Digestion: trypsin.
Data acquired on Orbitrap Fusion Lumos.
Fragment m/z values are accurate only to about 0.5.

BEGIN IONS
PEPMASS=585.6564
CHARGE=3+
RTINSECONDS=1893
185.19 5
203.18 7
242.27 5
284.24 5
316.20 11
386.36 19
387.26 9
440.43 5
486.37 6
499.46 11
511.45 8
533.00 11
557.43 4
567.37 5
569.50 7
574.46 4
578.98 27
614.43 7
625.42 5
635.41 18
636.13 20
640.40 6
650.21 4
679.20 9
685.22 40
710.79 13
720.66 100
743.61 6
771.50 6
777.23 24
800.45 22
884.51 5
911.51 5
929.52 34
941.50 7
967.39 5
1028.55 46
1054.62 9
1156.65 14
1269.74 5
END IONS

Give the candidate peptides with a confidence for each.
SDIAVLKVEGEDLPAAK, near certain

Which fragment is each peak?
185.19: b2-18
203.18: b2
316.20: b3
386.36: y4
486.37: b5
499.46: y5
578.98: y11(2+)
614.43: y6
635.41: y12(2+)
685.22: y13(2+)
720.66: y14(2+)
743.61: y7
777.23: y15(2+)
800.45: y8
911.51: y9-18
929.52: y9
1028.55: y10
1156.65: y11
1269.74: y12

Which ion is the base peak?
For m/z 720.66, the assignment is y14(2+): the last 14 residues (AVLKVEGEDLPAAK), charge 2+.

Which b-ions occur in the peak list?
b2, b3 and b5.

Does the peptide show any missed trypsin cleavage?
The chain stayed uncut after K7, which makes 1.

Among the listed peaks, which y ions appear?
y4, y5, y6, y7, y8, y9, y10, y11, y12, y13, y14 and y15.